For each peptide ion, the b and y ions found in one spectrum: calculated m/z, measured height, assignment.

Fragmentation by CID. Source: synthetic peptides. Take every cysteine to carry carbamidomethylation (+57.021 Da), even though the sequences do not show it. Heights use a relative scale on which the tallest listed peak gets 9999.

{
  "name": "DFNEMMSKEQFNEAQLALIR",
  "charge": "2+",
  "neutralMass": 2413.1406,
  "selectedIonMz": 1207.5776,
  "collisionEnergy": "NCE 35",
  "peak_mz": [377.146, 401.287, 472.324, 506.188, 585.408, 637.229, 694.286, 713.467, 716.383, 751.308, 768.269, 780.431, 784.504, 815.829, 823.947, 851.348, 855.301, 889.467, 913.547, 915.377, 954.987, 971.919, 983.396, 1007.438, 1019.508, 1027.589, 1063.980, 1076.530, 1112.439, 1120.522, 1150.064, 1174.658, 1240.497, 1302.716, 1387.566, 1431.759, 1501.609, 1559.854, 1630.651, 1646.886, 1701.688, 1777.927, 1829.747, 1908.967, 1942.831],
  "intensity": [132, 971, 1351, 865, 1437, 887, 25, 1503, 58, 712, 854, 617, 3918, 359, 1044, 77, 627, 1362, 1948, 261, 2563, 64, 369, 45, 950, 5244, 154, 850, 2400, 71, 8022, 5644, 1114, 5908, 800, 9999, 375, 2842, 1044, 4663, 259, 1714, 322, 446, 279],
  "ion": ["b3", "y3", "y4", "b4", "y5", "b5", "b11^2", "y6", "y12^2", "b12^2", "b6", "y13^2", "y7", "b13^2", "y14^2", "b14^2", "b7", "y15^2", "y8", "b15^2", "y16^2", "b16^2", "b8", "b17^2", "y17^2", "y9", "b18^2", "y18^2", "b9", "b19^2", "y19^2", "y10", "b10", "y11", "b11", "y12", "b12", "y13", "b13", "y14", "b14", "y15", "b15", "y16", "b16"]
}

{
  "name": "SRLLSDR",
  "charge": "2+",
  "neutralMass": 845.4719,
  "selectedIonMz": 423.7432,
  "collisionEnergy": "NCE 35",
  "peak_mz": [175.119, 244.140, 279.174, 290.146, 302.177, 357.224, 377.178, 380.227, 470.309, 490.262, 557.341, 603.346, 672.367, 759.447],
  "intensity": [6186, 987, 73, 237, 62, 380, 1589, 373, 1058, 1616, 561, 3708, 9999, 6],
  "ion": ["y1", "b2", "b5^2", "y2", "y5^2", "b3", "y3", "y6^2", "b4", "y4", "b5", "y5", "b6", "y6"]
}

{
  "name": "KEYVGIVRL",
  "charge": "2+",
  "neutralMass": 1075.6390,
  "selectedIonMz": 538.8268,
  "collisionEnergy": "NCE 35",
  "peak_mz": [258.145, 288.203, 289.153, 328.726, 345.695, 387.271, 395.229, 410.258, 421.208, 473.279, 500.355, 520.277, 557.377, 577.298, 656.445, 690.382, 789.451, 819.509, 945.552, 948.551],
  "intensity": [1339, 567, 28, 69, 7, 1418, 9, 116, 1031, 2323, 803, 2749, 8359, 159, 3906, 583, 337, 9999, 39, 9511],
  "ion": ["b2", "y2", "b5^2", "y6^2", "b6^2", "y3", "b7^2", "y7^2", "b3", "b8^2", "y4", "b4", "y5", "b5", "y6", "b6", "b7", "y7", "b8", "y8"]
}

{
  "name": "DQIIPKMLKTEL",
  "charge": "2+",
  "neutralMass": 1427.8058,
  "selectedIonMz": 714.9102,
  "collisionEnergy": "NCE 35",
  "peak_mz": [244.093, 261.145, 348.208, 357.177, 362.192, 470.261, 470.270, 480.283, 490.287, 534.318, 536.825, 567.314, 593.367, 603.371, 649.363, 657.397, 695.409, 734.412, 826.449, 862.507, 939.533, 959.559, 1067.628, 1072.643, 1168.676, 1185.728],
  "intensity": [3073, 126, 33, 4423, 345, 1764, 1764, 578, 439, 79, 457, 449, 914, 518, 2202, 2773, 352, 296, 391, 244, 688, 9999, 1654, 1700, 463, 656],
  "ion": ["b2", "y2", "b6^2", "b3", "y3", "b4", "b8^2", "y8^2", "y4", "b9^2", "y9^2", "b5", "y10^2", "y5", "b11^2", "y11^2", "b6", "y6", "b7", "y7", "b8", "y8", "b9", "y9", "b10", "y10"]
}